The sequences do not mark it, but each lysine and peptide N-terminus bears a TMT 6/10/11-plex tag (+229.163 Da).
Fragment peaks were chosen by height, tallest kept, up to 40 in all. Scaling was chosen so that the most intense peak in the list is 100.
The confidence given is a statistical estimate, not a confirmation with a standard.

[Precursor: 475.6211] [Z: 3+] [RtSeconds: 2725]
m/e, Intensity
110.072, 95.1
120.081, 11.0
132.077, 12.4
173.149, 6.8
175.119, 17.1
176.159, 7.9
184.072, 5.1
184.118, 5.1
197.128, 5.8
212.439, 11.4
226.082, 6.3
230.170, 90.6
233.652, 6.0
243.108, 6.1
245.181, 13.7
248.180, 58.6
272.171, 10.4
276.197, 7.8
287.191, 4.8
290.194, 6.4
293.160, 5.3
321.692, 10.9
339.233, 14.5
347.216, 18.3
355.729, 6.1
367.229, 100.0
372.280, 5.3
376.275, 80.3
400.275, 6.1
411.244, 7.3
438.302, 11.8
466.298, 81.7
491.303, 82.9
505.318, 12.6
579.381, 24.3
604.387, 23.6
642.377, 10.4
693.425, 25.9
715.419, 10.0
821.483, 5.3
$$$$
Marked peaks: 376.275 [y1 +K] | 491.303 [y2 +D] | 604.387 [y3 +I] | 367.229 [b1 +H] | 184.118 [b1 2+] | 466.298 [b2 +V] | 233.652 [b2 2+] | 579.381 [b3 +L] | 290.194 [b3 2+] | 693.425 [b4 +N] | 347.216 [b4 2+] | 821.483 [b5 +Q] | 411.244 [b5 2+] | 715.419 [y4-NH3] | 339.233 [a1] | 438.302 [a2] | 243.108 [NQ internal] | 110.072 [H immonium] | 230.170 [cleaved tag]
Candidate: HVLNQIDK
Probability: 0.99
Lower-ranked matches: -
PTMs: only the fixed ones | Chemical formula: C58[13C]8H111N15[15N]2O17 | Calculated monoisotopic mass: 1423.8553 Da | Precursor error: -9.7 ppm | Share of listed intensity explained: 75% | Bonds covered: 7 of 7 | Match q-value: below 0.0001 | Protein match: Alpha-2-HS-glycoprotein (AHSG, A0A5F5Q0V8) | Position in protein: 58-65 | Measured neutral mass: 1423.841 Da

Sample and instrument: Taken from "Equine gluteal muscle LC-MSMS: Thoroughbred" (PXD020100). The sample is from Equus caballus. The study asks which muscle proteins and pathways underlie susceptibility to recurrent exertional rhabdomyolysis in Thoroughbred racehorses. Gluteus medius biopsies from race-trained mares taken after exercise were compared between healthy controls and RER-susceptible horses (between episodes) by TMT-labelled quantitative proteomics; dantrolene-treated susceptible horses were studied by RNA-seq. The single deposited run is a merged TMT11 multiplex containing all samples. Snap-frozen gluteus medius lysed in RIPA with protease inhibitors, FASP trypsin digestion, TMT11 labelling, fractionation, 125 min PepMap RSLC nanoLC, Q Exactive HF-X, top-20 HCD (120k MS1, 45k MS2). Experimental condition: strain: Thoroughbred; material: gluteus medius muscle; mixed groups: 5 RER-susceptible and 5 control horses in one TMT11 multiplex. Digestion protease: trypsin.